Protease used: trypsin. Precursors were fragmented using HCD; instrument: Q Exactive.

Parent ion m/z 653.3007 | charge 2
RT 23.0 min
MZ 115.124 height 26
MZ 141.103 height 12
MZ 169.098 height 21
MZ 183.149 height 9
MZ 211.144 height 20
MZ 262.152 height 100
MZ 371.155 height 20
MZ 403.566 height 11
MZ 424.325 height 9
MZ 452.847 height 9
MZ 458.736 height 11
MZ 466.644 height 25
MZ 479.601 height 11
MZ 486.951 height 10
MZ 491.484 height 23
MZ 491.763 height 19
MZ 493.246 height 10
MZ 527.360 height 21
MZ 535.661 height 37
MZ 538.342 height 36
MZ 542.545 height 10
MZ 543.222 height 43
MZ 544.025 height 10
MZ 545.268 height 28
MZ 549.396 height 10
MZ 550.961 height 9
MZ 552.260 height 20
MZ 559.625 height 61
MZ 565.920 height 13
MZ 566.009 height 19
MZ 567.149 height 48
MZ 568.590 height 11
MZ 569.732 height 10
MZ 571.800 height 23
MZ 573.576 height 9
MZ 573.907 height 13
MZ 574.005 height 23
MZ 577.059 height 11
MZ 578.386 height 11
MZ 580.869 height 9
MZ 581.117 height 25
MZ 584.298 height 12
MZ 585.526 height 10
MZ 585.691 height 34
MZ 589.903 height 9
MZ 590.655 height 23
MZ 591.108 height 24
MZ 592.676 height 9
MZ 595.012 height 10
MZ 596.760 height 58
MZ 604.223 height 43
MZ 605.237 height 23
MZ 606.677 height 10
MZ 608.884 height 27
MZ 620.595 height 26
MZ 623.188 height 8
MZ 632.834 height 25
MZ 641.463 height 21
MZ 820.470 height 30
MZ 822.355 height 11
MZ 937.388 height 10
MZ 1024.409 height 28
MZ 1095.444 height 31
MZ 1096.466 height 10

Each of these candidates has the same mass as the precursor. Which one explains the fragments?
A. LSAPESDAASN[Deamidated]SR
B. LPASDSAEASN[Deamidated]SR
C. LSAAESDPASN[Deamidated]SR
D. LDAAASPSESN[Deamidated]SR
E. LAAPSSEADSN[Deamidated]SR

Result: B, LPASDSAEASN[Deamidated]SR. Count the b and y ions that match: 3 for A, 7 for B, 2 for C, 2 for D and 2 for E.

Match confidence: confident
Interpreted peaks:
- y2+, 262.152
- y8+, 822.355
- y9+, 937.388
- y10+, 1024.409
- y11+, 1095.444
- y12++, 596.760
- b2+, 211.144
- a2+, 183.149